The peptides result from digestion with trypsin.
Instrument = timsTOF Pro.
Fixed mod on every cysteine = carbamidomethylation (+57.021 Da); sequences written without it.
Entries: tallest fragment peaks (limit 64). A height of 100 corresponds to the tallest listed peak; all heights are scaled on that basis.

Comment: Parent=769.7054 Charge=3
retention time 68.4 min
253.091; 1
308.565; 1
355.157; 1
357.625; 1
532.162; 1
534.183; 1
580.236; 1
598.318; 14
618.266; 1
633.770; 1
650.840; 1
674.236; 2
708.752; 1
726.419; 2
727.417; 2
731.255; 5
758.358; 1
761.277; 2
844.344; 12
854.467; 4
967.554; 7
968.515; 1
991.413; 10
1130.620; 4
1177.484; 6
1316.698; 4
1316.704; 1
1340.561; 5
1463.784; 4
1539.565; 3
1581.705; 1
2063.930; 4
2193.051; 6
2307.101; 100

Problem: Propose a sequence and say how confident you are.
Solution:
#1 DRDGDDGIFWYLQKPGEAPK - 99%

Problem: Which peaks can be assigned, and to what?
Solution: 598.318 -> y6 | 726.419 -> y7 | 854.467 -> y8 | 967.554 -> y9 | 1130.620 -> y10 | 1316.698 -> y11 | 1463.784 -> y12 | 674.236 -> b6 | 731.255 -> b7 | 844.344 -> b8 | 991.413 -> b9 | 1177.484 -> b10 | 1340.561 -> b11 | 1581.705 -> b13 | 2063.930 -> b18 | 357.625 -> b7-NH3(2+) | 580.236 -> b10-H2O(2+) | 2307.101 -> prec

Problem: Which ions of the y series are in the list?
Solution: y6, y7, y8, y9, y10, y11 and y12.

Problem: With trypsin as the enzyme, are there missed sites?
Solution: Missed cleavage count: 1; located after R2.

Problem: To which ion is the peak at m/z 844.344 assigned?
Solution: m/z 844.344 is identified as b8, representing the first 8 residues (DRDGDDGI), charge 1+.

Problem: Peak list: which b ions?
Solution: b6, b7, b8, b9, b10, b11, b13 and b18.